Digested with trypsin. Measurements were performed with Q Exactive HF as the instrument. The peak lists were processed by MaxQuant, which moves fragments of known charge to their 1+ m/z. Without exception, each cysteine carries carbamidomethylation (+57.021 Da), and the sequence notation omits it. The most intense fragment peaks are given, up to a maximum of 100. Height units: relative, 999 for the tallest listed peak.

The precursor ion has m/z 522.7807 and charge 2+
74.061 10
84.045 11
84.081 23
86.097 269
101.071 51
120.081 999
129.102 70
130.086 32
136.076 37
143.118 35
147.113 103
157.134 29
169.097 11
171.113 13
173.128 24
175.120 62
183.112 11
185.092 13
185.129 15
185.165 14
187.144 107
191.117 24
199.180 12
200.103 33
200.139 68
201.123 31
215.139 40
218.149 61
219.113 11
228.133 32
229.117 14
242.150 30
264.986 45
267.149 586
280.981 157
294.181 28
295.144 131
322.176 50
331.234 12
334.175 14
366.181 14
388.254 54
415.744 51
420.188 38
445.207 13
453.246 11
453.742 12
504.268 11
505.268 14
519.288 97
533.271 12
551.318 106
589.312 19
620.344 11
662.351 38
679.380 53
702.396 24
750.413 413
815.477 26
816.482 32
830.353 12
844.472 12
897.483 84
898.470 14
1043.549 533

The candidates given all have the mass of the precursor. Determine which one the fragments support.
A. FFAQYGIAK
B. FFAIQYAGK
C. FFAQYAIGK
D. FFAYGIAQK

A.

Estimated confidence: 0.99
Peak annotations: 147.113 (y1), 218.149 (y2), 331.234 (y3), 388.254 (y4), 551.318 (y5), 679.380 (y6), 750.413 (y7), 897.483 (y8), 295.144 (b2), 366.181 (b3), 129.102 (y1-H2O), 130.086 (y1-NH3), 200.139 (y2-H2O), 201.123 (y2-NH3), 662.351 (y6-NH3), 267.149 (a2), 143.118 (GI-CO internal), 157.134 (IA-CO internal), 171.113 (GI internal), 185.129 (IA internal), 191.117 (FA-CO internal), 200.103 (AQ internal), 219.113 (FA internal), 242.150 (GIA internal), 334.175 (YGI internal), 420.188 (AQYG internal), 84.045 (immonium Q-NH3), 84.081 (immonium K-NH3), 86.097 (immonium L/I), 101.071 (immonium Q), 120.081 (immonium F), 136.076 (immonium Y)